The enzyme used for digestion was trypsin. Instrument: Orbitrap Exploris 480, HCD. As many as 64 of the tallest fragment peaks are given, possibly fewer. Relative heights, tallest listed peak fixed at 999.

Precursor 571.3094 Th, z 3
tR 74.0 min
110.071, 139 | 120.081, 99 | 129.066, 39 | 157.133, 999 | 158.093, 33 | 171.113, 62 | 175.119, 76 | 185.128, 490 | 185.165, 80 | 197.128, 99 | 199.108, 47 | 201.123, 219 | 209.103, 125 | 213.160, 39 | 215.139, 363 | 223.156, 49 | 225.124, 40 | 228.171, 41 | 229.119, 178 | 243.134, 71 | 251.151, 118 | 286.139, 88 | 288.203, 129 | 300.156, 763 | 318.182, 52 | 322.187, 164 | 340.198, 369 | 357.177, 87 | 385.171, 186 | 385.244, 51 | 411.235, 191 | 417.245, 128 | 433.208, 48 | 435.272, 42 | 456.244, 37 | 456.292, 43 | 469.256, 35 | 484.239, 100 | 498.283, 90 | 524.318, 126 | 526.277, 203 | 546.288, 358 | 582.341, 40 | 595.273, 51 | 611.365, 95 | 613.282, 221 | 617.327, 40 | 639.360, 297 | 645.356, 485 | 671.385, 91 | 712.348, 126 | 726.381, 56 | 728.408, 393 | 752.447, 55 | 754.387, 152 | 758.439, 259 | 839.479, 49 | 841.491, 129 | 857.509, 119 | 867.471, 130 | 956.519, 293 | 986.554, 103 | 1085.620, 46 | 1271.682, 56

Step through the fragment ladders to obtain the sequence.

In neutral form, the 3+ precursor at m/z 571.3094 has a mass of 1710.906 Da.

y ladder from the C-terminus, baseline water + proton = 19.018:
y1 175.119: +156.101 = R
y2 288.203: +113.084 = L/I
y3 417.245: +129.042 = E
y4 546.288: +129.043 = E
y5 645.356: +99.068 = V
y6 758.439: +113.083 = L/I
y7 857.509: +99.070 = V
y8 986.554: +129.045 = E
y9 1085.620: +99.066 = V
y? 1271.682: +186.062 = a mass that would fit W, or A + D, or E + G
Difference between MH+ and the last y ion: 440.23 = a stretch that the mass alone does not identify

These steps get as far as (440.23 Da)(186.062 Da)VEVLVEELR, leaving the gaps open. Read L as L or I.

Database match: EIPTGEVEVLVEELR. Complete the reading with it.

440.23 Da is EIPT, whose residues add up to 440.227.
186.062 Da is GE, whose residues add up to 186.064.
Its calculated mass is 1710.904 Da, and the precursor gives 1710.906.

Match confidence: 0.99
Identified fragments: 175.12 y1; 288.20 y2; 417.25 y3; 546.29 y4; 645.36 y5; 758.44 y6; 857.51 y7; 986.55 y8; 1085.62 y9; 1271.68 y11; 243.13 b2; 158.09 y1-17; 225.12 b2-18; 215.14 a2; 286.14 internal GEV; 385.17 internal PTGE; 484.24 internal PTGEV; 613.28 internal PTGEVE